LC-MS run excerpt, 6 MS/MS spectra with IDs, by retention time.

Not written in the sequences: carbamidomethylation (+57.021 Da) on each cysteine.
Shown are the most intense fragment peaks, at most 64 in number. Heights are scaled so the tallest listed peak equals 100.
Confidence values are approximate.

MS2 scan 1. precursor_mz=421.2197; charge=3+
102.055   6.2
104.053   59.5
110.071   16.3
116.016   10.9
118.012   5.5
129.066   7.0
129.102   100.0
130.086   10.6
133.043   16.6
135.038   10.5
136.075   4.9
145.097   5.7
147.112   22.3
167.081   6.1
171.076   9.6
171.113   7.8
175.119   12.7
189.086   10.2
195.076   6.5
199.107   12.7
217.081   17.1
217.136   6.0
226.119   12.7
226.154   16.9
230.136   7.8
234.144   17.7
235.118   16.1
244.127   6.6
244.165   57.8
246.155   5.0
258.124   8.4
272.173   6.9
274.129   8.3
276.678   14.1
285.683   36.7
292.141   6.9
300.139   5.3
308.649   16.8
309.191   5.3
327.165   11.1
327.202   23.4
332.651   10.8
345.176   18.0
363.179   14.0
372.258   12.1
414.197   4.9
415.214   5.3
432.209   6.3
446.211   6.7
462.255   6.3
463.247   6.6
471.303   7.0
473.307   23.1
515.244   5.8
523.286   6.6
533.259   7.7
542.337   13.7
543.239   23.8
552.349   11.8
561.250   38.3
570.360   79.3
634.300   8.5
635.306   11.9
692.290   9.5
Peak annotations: 102.055 (imm(E)) | 104.053 (imm(M)) | 129.102 (y1-18) | 130.086 (y1-17) | 147.112 (y1) | 171.113 (int(PT-28)) | 189.086 (a2) | 199.107 (int(PT)) | 217.081 (b2) | 226.154 (y2-18) | 244.127 (int(DK)) | 244.165 (y2) | 276.678 (y5-18^2) | 285.683 (y5^2) | 309.191 (int(PTK-18)) | 327.165 (b3-18) | 327.202 (int(PTK)) | 345.176 (b3) | 372.258 (y3) | 414.197 (b4-18) | 415.214 (prec-18^3) | 432.209 (b4) | 473.307 (y4) | 523.286 (y9^2) | 533.259 (a5) | 543.239 (b5-18) | 552.349 (y5-18) | 561.250 (b5) | 570.360 (y5) | 692.290 (b6)
Candidates, best first: {"TDKSEMPTKPK": "99%"}
Mass error: -0.9 ppm
Intensity explained: 67%
Cleavages seen: 9 of 10
Species: Marchantia polymorpha
Observed mass: 1260.637 Da
Likely interfering peptide: HPGATCGDVESK, 3+, precursor 419.86. Ions: 234.144 (y2) | 235.118 (b2) | 292.141 (b3) | 363.179 (b4) | 462.255 (y4) | 634.300 (y6)

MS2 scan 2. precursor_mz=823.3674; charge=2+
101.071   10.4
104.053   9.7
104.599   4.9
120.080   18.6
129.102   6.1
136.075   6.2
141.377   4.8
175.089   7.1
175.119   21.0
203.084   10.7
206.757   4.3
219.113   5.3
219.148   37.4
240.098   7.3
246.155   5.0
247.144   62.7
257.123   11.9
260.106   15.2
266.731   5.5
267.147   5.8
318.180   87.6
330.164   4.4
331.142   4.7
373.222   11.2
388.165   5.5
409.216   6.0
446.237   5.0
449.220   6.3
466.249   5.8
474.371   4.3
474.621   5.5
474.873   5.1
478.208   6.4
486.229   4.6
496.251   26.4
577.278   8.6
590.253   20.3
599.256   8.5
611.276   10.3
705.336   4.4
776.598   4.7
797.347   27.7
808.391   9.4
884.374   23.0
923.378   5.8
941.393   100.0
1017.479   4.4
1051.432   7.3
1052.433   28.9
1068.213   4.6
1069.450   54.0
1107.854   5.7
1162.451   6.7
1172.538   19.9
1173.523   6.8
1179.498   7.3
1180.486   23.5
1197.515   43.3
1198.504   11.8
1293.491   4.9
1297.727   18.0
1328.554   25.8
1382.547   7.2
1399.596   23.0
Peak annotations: 101.071 (imm(Q)) | 104.053 (imm(M)) | 120.080 (imm(F)) | 136.075 (imm(Y)) | 175.089 (int(AM-28)) | 175.119 (y1) | 203.084 (int(AM)) | 219.113 (int(FA)) | 219.148 (a2) | 246.155 (y2) | 247.144 (b2) | 257.123 (int(QQ)) | 260.106 (int(MQ)) | 318.180 (b3) | 331.142 (int(AMQ)) | 388.165 (int(MQQ)) | 409.216 (y3) | 449.220 (b4) | 478.208 (int(FAMQ)) | 496.251 (y4) | 577.278 (b5) | 590.253 (y11-18^2) | 599.256 (y11^2) | 611.276 (y5) | 705.336 (b6) | 797.347 (y7) | 884.374 (y8) | 923.378 (y9-18) | 941.393 (y9) | 1051.432 (y10-18) | 1052.433 (y10-17) | 1069.450 (y10) | 1179.498 (y11-18) | 1180.486 (y11-17) | 1197.515 (y11) | 1328.554 (y12) | 1382.547 (b13-18) | 1399.596 (y13)
Candidates, best first: {"VFAMQQGSGEDSYAR": "99%"}
Mass error: +0.0 ppm
Intensity explained: 81%
Cleavages seen: 12 of 14
Species: Marchantia polymorpha
Observed mass: 1644.720 Da

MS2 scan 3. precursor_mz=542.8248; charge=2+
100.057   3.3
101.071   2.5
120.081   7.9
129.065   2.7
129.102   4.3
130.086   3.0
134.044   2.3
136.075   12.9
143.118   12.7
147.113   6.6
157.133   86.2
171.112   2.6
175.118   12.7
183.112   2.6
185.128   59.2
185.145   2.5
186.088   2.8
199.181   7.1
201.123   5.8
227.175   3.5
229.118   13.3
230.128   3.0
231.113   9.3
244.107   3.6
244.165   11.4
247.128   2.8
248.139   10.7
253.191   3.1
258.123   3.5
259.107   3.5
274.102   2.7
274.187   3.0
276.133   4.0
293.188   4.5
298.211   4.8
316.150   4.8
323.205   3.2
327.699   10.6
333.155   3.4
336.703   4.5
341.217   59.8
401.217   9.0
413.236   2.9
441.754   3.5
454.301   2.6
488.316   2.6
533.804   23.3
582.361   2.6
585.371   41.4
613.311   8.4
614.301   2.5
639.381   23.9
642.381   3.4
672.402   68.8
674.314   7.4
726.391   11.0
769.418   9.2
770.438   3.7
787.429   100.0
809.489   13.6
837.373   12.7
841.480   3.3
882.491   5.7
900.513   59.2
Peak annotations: 157.133 (a2) | 175.118 (y1) | 185.128 (b2) | 199.181 (int(LI-28)) | 201.123 (int(ID-28)) | 227.175 (int(LI)) | 229.118 (int(ID)) | 274.187 (y2) | 293.188 (y5^2) | 298.211 (b3) | 316.150 (int(IDS)) | 327.699 (y6-18^2) | 336.703 (y6^2) | 413.236 (b4) | 441.754 (y8-18^2) | 488.316 (y4) | 585.371 (y5) | 672.402 (y6) | 769.418 (y7-18) | 787.429 (y7) | 900.513 (y8)
Candidates, best first: {"ALIDSPTIVR": "90%"}
Mass error: +5.7 ppm
Intensity explained: 61%
Cleavages seen: 7 of 9
Species: Marchantia polymorpha
Observed mass: 1083.635 Da
Likely interfering peptide: QFGIGGALPPK, 2+, precursor 542.81. Ions: 147.113 (y1) | 244.165 (y2) | 276.133 (b2) | 333.155 (b3) | 341.217 (y3) | 454.301 (y4) | 582.361 (y6) | 639.381 (y7) | 809.489 (y9)

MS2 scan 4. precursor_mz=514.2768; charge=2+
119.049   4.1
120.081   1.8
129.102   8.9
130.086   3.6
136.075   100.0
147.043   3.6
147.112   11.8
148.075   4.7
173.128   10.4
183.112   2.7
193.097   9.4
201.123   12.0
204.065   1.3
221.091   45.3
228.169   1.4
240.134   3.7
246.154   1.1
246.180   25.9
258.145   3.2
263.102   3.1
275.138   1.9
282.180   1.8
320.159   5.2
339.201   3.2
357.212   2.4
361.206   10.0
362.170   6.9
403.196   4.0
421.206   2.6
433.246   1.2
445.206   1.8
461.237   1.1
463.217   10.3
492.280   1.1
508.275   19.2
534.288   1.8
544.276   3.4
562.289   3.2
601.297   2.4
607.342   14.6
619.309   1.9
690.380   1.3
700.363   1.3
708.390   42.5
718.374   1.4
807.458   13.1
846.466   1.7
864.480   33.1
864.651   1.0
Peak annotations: 120.081 (imm(F)) | 129.102 (y1-18) | 130.086 (y1-17) | 136.075 (imm(Y)) | 147.112 (y1) | 173.128 (int(VT-28)) | 183.112 (int(VT-18)) | 193.097 (a2) | 201.123 (int(VT)) | 221.091 (b2) | 228.169 (y2-18) | 240.134 (int(GVT-18)) | 246.180 (y2) | 258.145 (int(GVT)) | 263.102 (int(FD)) | 320.159 (b3) | 357.212 (int(GVTV)) | 361.206 (y3) | 362.170 (int(VFD)) | 403.196 (b4-18) | 421.206 (b4) | 461.237 (int(VFDV)) | 463.217 (int(TVFD)) | 508.275 (y4) | 607.342 (y5) | 690.380 (y6-18) | 708.390 (y6) | 807.458 (y7) | 846.466 (y8-18) | 864.480 (y8)
Candidates, best first: {"YGVTVFDVK": "99%"}
Mass error: +0.4 ppm
Intensity explained: 91%
Cleavages seen: 8 of 8
Species: Marchantia polymorpha
Observed mass: 1026.539 Da

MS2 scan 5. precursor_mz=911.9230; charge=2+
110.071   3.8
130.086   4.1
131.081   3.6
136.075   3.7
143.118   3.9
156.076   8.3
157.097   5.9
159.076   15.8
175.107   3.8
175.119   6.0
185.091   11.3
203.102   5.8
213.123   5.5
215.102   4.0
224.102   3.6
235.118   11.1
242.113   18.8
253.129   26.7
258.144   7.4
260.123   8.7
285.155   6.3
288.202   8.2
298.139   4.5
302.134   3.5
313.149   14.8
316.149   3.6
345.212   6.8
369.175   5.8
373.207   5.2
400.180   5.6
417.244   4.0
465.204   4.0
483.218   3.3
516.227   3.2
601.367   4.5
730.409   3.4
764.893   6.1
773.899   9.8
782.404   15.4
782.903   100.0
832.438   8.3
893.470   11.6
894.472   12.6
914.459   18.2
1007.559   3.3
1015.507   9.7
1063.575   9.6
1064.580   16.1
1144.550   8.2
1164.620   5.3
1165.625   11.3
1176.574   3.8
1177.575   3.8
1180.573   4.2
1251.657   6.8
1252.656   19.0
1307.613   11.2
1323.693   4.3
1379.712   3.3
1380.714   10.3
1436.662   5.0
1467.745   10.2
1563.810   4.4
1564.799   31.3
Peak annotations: 136.075 (imm(Y)) | 175.119 (y1) | 215.102 (b2) | 298.139 (b3-18) | 316.149 (b3) | 369.175 (b4-18) | 516.227 (b5) | 914.459 (y7) | 1015.507 (y8) | 1144.550 (y9) | 1307.613 (y10) | 1436.662 (y11)
Candidates, best first: {"DVTAEYETPWWQAAR": "90%"}
Mass error: -0.4 ppm
Intensity explained: 14%
Cleavages seen: 8 of 14
Species: Marchantia polymorpha
Observed mass: 1821.831 Da
Likely interfering peptide: SAVPSGASTGIYEALELR, 2+, precursor 910.97. Ions: 159.076 (b2) | 258.144 (b3) | 288.202 (y2) | 417.244 (y3) | 601.367 (y5) | 730.409 (y6) | 893.470 (y7) | 1063.575 (y9) | 1164.620 (y10) | 1251.657 (y11) | 1379.712 (y13)

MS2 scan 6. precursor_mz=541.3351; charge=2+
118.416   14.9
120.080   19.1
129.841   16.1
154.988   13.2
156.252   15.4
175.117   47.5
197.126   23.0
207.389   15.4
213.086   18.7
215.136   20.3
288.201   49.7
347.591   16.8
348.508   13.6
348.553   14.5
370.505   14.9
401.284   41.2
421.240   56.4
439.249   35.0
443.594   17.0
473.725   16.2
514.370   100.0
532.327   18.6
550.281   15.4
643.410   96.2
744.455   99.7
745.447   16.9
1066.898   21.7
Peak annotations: 175.117 (y1) | 197.126 (a2) | 215.136 (int(LT)) | 288.201 (y2) | 401.284 (y3) | 421.240 (b4-18) | 439.249 (b4) | 514.370 (y4) | 532.327 (prec-18^2) | 550.281 (b5-18) | 643.410 (y5) | 744.455 (y6)
Candidates, best first: {"(-17.03)-QLLTELLLR": "99%"}
Mass error: +1.2 ppm
Intensity explained: 71%
Cleavages seen: 6 of 8
Species: Marchantia polymorpha
Observed mass: 1080.656 Da

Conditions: The sample material stems from Marchantia polymorpha. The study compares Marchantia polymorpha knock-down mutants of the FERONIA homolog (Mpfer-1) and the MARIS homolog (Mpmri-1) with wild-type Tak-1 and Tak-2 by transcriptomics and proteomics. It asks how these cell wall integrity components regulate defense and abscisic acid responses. Proteins were cut into peptides with trypsin. The mass spectrometer used was Q Exactive Plus, with HCD as the fragmentation method.